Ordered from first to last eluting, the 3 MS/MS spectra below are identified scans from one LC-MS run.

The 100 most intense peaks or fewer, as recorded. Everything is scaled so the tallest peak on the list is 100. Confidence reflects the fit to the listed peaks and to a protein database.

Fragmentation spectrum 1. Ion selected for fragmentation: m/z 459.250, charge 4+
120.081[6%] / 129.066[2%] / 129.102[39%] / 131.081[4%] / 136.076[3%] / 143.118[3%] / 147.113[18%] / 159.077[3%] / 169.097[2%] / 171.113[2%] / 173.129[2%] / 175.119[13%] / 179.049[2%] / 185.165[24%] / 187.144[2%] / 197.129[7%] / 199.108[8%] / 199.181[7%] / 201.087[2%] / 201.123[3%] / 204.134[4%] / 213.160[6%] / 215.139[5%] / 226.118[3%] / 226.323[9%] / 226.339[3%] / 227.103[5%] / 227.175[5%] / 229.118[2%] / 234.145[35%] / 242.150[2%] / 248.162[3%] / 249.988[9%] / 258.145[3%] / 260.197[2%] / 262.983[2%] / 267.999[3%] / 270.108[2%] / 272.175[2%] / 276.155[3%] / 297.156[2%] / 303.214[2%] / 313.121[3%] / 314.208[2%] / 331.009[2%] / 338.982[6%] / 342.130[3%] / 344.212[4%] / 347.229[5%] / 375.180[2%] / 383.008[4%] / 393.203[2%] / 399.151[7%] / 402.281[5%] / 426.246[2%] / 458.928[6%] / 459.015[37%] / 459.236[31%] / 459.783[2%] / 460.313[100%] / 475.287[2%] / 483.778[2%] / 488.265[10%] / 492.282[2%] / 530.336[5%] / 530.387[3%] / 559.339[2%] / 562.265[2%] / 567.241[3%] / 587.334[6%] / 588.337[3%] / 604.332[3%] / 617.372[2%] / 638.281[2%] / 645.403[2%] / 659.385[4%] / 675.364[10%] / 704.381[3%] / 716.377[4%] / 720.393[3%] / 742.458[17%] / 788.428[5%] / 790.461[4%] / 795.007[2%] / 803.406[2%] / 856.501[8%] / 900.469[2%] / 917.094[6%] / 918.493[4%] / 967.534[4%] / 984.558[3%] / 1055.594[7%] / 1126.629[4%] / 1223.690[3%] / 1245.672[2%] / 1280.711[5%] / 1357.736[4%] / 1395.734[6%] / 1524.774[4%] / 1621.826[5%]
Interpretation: VIPEDGPAAQNPDKVKR
Confidence: almost certain, 99%
Formula: C79H132N24O26
Theoretical neutral mass: 1832.9745 Da
Matched peaks: 175.119 is y1 | 185.165 is a2 | 213.160 is b2 | 226.118 is int GPA | 270.108 is int DGP | 297.156 is int GPAA | 303.214 is y2 | 342.130 is int PED | 399.151 is int PEDG | 402.281 is y3 | 483.778 is y8-H2O²⁺ | 567.241 is int PEDGPA | 645.403 is y5 | 742.458 is y6 | 856.501 is y7 | 967.534 is y8-NH3 | 984.558 is y8 | 1055.594 is y9 | 1126.629 is y10 | 1223.690 is y11 | 1280.711 is y12 | 1395.734 is y13 | 1524.774 is y14 | 1621.826 is y15

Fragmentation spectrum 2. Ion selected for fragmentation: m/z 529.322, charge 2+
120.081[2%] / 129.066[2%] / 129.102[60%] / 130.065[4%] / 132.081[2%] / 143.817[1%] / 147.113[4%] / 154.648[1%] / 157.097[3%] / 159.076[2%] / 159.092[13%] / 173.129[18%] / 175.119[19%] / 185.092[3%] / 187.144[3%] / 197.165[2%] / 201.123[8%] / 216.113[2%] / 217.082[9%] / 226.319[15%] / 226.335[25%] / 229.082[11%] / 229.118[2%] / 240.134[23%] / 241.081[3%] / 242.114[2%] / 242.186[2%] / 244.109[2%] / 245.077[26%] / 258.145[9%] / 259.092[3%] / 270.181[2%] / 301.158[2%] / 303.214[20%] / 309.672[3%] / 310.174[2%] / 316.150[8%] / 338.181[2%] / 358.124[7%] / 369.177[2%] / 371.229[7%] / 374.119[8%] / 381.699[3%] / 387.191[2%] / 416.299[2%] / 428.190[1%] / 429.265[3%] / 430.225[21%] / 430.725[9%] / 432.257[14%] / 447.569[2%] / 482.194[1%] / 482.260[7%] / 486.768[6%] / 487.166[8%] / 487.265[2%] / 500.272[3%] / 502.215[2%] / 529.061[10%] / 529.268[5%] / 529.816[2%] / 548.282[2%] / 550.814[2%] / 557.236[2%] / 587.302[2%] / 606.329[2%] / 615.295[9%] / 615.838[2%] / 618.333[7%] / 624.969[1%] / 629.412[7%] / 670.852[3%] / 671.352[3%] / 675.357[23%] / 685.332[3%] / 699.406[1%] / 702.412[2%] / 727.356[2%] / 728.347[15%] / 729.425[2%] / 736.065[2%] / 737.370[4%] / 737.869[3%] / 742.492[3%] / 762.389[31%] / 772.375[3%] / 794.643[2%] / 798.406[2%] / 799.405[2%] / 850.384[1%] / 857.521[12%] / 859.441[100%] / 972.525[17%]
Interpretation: SLDINVLRK
Confidence: highly likely, 90%
Formula: C46H84N14O14
Theoretical neutral mass: 1056.6291 Da
Matched peaks: 129.102 is y1-H2O | 147.113 is y1 | 173.129 is a2 | 201.123 is b2 | 303.214 is y2 | 316.150 is b3 | 416.299 is y3 | 429.265 is y7²⁺ | 629.412 is y5 | 742.492 is y6 | 857.521 is y7

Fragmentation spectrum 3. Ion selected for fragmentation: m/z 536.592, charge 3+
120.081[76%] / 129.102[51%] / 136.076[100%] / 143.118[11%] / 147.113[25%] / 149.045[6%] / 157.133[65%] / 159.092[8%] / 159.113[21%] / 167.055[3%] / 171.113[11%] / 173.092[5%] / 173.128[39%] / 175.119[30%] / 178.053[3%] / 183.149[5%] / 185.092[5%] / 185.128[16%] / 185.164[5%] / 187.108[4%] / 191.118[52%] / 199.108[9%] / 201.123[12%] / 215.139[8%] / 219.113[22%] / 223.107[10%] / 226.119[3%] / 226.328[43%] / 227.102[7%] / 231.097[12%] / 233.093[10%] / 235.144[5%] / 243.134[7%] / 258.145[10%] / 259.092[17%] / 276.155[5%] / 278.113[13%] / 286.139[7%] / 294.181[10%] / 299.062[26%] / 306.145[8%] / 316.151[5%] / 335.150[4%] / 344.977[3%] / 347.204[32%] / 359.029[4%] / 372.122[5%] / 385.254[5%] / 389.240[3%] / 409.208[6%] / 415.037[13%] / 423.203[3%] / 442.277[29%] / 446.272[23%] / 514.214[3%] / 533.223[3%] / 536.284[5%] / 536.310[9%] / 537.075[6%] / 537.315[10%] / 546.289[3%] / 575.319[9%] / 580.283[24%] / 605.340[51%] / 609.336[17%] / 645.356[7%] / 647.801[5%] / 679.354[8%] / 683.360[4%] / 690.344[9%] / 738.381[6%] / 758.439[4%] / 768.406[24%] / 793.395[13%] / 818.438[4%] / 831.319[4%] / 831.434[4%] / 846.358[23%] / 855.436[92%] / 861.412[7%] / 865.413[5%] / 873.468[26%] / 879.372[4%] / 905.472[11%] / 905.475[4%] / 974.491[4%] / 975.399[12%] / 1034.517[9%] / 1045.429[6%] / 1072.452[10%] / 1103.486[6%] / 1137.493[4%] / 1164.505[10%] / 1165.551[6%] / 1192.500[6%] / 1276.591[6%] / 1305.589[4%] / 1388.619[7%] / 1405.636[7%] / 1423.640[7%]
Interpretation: ALEEMESKDWLEK
Confidence: highly likely, 90%
Formula: C70H110N16O25S
Theoretical neutral mass: 1606.7549 Da
Matched peaks: 129.102 is y1-H2O | 147.113 is y1 | 157.133 is a2 | 159.092 is W immonium | 185.128 is b2 | 258.145 is y2-H2O | 276.155 is y2 | 389.240 is y3 | 575.319 is y4 | 647.801 is y10²⁺ | 690.344 is y5 | 818.438 is y6 | 905.472 is y7 | 1034.517 is y8 | 1165.551 is y9 | 1276.591 is y10-H2O | 1405.636 is y11-H2O | 1423.640 is y11
Further peaks fit a co-eluting peptide: VADPDHDHTGFLTEYVATR (4+), giving 171.113 is b2 | 175.119 is y1 | 286.139 is b3 | 347.204 is y3 | 446.272 is y4 | 609.336 is y5 | 738.381 is y6 | 1045.429 is b10 | 1192.500 is b11 | 1305.589 is b12

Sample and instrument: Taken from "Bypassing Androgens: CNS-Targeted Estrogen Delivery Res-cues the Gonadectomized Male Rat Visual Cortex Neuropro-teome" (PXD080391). Species of origin: Rattus norvegicus. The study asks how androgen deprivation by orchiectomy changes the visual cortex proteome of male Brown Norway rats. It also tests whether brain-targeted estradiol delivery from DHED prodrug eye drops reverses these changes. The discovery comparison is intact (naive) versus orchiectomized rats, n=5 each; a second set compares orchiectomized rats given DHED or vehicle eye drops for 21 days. Visual cortex homogenized in 8 M urea, reduced, alkylated, trypsin digested, C18 cleanup; nanoLC on PepMap Neo C18 with Orbitrap Exploris 480, positive mode, DDA (90 min gradient) and DIA (60 min, variable 8 m/z windows). The sample: strain: Brown Norway; material: visual cortex. The proteins were cleaved with trypsin. MS/MS acquired on Orbitrap Exploris 480.